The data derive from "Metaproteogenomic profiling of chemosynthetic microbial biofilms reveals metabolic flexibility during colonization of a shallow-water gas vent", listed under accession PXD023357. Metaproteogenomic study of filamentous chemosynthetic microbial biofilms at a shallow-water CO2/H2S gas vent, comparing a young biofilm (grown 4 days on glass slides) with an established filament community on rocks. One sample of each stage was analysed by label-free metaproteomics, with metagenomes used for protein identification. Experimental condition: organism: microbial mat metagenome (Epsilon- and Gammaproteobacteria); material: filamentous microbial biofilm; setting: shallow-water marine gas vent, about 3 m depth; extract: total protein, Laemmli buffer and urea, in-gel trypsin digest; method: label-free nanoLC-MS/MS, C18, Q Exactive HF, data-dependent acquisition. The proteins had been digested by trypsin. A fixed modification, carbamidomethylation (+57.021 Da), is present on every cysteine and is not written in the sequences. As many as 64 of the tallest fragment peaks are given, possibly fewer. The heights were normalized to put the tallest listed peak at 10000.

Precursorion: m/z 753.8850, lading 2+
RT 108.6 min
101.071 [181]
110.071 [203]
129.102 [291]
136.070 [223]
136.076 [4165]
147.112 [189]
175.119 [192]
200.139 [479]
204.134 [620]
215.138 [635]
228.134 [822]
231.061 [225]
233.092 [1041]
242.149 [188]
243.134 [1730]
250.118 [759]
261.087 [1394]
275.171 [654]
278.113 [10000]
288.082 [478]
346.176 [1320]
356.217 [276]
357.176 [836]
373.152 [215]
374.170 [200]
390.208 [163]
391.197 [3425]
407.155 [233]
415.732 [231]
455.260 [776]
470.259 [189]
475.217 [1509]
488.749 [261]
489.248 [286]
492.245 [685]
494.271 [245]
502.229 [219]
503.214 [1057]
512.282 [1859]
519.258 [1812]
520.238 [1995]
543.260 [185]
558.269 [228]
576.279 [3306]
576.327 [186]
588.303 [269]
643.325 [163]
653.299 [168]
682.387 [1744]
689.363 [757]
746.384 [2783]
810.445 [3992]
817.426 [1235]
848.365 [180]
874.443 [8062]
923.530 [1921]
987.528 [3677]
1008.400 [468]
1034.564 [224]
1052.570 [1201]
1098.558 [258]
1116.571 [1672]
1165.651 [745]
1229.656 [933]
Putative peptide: YNLEIGAGLGPM(+15.99)AGK - 95%
Modified residues: oxidation on M12 | Theoretical neutral mass: 1505.7548 Da | Precursor error: +0.4 ppm | Matched intensity: 89% | Bond coverage: 12 of 14 | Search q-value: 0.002 | Neutral mass: 1505.755 Da | Cleavage: one end was not made by the enzyme | Residues the ladder does not order: Y1-N2, P11-M12
Explained peaks: y1-H2O at 129.102, immonium Y at 136.076, y1 at 147.112, NL-CO internal at 200.139, y2 at 204.134, LE-CO internal at 215.138, NL internal at 228.134, IGA internal at 242.149, LE internal at 243.134, a2 at 250.118, b2-NH3 at 261.087, y3 at 275.171, b2 at 278.113, LEI internal at 356.217, NLE internal at 357.176, GPM(+15.99)A internal at 373.152, b3-NH3 at 374.170, b3 at 391.197, y5-CH4SO at 455.260, NLEI internal at 470.259, a4 at 492.245, y11++ at 494.271, b4-H2O at 502.229, b4-NH3 at 503.214, y6-CH4SO at 512.282, y5 at 519.258, b4 at 520.238, y6 at 576.279, y8-CH4SO at 682.387, y7 at 689.363, y8 at 746.384, y10-CH4SO at 810.445, y9 at 817.426, y10 at 874.443, y11-CH4SO at 923.530, y11 at 987.528, y12-CH4SO at 1052.570, y12-H2O at 1098.558, y12 at 1116.571, y13-CH4SO at 1165.651, y13 at 1229.656